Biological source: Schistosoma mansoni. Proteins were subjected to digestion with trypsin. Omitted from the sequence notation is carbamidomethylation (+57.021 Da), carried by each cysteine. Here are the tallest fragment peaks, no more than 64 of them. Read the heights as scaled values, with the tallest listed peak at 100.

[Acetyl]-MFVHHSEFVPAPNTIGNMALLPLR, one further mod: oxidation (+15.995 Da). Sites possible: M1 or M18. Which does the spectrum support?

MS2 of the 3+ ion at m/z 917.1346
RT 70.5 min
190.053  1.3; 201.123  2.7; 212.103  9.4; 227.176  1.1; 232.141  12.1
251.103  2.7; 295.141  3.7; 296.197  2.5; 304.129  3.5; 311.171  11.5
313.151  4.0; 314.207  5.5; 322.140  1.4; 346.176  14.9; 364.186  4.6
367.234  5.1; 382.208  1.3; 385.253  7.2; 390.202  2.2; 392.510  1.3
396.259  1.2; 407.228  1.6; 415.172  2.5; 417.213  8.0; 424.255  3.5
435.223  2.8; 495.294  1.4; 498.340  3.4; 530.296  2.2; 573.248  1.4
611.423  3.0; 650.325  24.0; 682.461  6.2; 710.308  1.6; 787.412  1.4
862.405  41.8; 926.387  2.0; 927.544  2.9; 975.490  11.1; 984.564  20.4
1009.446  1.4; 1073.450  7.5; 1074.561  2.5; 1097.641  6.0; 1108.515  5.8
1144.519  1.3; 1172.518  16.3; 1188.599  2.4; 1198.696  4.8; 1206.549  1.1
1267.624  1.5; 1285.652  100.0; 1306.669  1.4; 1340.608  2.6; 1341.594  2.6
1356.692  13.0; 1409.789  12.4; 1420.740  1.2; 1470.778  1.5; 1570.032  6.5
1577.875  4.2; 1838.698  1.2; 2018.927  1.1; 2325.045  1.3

M1 bears the modification, and the peptide is [Acetyl]-M[Oxidation]FVHHSEFVPAPNTIGNMALLPLR. On the basis of y9 at 984.564, b9 at 1172.518 and y13 at 1409.789, the site that fits is M1, not M18.

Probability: 0.99
Peaks accounted for: 190.053 is b1; 295.141 is int PNT-H2O; 313.151 is int PNT; 385.253 is y3; 498.340 is y4; 573.248 is b4; 611.423 is y5; 682.461 is y6; 710.308 is b5; 926.387 is b7; 927.544 is y8; 984.564 is y9; 1009.446 is b8-CH4SO; 1073.450 is b8; 1097.641 is y10; 1108.515 is b9-CH4SO; 1144.519 is a9; 1172.518 is b9; 1198.696 is y11; 1340.608 is b11; 1409.789 is y13; 1577.875 is y15
Apparently also in the isolation window: YSILAPNVIPDGFVDGR [z=2] - 232.141 is y2; 251.103 is b2; 364.186 is b3; 650.325 is y6; 862.405 is y8; 975.490 is y9; 1074.561 is y10; 1188.599 is y11; 1285.652 is y12; 1356.692 is y13